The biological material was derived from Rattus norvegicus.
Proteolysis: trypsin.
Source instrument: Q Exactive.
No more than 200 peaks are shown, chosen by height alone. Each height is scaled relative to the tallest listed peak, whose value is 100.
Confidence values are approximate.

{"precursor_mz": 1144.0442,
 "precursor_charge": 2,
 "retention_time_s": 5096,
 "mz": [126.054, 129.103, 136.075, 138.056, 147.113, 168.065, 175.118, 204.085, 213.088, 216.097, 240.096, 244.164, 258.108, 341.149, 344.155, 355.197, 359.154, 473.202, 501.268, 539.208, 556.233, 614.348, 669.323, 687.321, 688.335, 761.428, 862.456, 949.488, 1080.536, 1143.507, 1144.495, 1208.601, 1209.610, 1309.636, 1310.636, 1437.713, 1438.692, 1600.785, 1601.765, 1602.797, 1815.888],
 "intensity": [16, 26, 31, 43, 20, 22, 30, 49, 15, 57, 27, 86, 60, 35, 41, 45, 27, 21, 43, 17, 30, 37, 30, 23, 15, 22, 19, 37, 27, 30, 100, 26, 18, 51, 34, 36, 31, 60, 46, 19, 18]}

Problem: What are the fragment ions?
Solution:
147.113: y1 +K
244.164: y2 +P
501.268: y4 +QE
614.348: y5 +I
761.428: y6 +F
862.456: y7 +T
949.488: y8 +S
1080.536: y9 +M
1208.601: y10 +Q
1309.636: y11 +T
1437.713: y12 +Q
1600.785: y13 +Y
216.097: b2 +SQ
344.155: b3 +Q
473.202: b4 +E
687.321: b6 +TL
129.103: y1-18
355.197: y3-18
556.233: b5-18
669.323: b6-18
240.096: internal-QE-18
258.108: internal-QE
359.154: internal-QET
136.075: Imm-Y
1209.610: y10 13C
1310.636: y11 13C

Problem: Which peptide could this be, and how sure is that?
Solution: SQQETLYQTQMSTFIQEPK (0.99)

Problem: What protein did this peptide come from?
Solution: Titin (Ttn, A0A8I5ZUN3), residues 690 to 708.